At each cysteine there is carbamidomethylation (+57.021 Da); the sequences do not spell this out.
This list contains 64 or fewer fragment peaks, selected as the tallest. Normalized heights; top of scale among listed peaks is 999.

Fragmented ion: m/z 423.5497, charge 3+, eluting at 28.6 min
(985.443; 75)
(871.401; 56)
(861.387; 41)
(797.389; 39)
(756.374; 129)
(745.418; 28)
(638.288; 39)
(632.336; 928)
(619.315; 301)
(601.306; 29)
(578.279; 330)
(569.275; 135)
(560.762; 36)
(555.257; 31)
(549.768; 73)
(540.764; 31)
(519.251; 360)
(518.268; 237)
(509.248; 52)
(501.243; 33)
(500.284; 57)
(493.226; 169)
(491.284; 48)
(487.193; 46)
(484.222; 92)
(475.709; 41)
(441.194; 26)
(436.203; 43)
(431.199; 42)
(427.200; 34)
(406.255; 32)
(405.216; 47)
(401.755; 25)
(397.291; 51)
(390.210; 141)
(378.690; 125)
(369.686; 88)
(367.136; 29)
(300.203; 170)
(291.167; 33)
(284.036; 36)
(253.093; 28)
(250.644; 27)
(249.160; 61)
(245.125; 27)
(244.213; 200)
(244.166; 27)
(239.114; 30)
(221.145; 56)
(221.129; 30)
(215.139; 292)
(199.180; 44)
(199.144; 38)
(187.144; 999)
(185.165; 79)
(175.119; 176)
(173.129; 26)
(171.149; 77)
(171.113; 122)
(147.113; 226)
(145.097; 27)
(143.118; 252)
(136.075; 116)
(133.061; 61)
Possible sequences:
1) LGINDHTGANTR (0.99)
Modifications: none | Precursor error: +0.3 ppm | Bond coverage: 9 of 11 | Protein match: Rho guanine nucleotide exchange factor, putative (EHI_039480, C4M8C8) | Protein positions: 457-468 | Taxon: Entamoeba histolytica | Precursor neutral mass: 1267.627 Da | Residues the ladder does not order: G8-A9, N10-T11
Matched peaks: 143.118 (a2) | 171.113 (b2) | 175.119 (y1) | 367.136 (int(NDH)) | 369.686 (y7-H2O++) | 378.690 (y7++) | 390.210 (y3) | 427.200 (y8-H2O++) | 436.203 (y8++) | 484.222 (y9-H2O++) | 493.226 (y9++) | 501.243 (y5-NH3) | 518.268 (y5) | 540.764 (y10-H2O++) | 549.768 (y10++) | 569.275 (y11-H2O++) | 578.279 (y11++) | 601.306 (y6-H2O) | 619.315 (y6) | 756.374 (y7) | 871.401 (y8) | 985.443 (y9)

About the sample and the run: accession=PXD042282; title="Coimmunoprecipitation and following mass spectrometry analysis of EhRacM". The biological material was derived from Entamoeba histolytica HM-1:IMSS. Sample conditions: strain: HM-1:IMSS; material: trophozoites; genotype: HA-EhRacM overexpression; treatment: DSP crosslinking; medium: BIS medium; extract: anti-HA co-immunoprecipitation eluate. Digestion of the proteins employed trypsin. Data were collected on Orbitrap Fusion Lumos.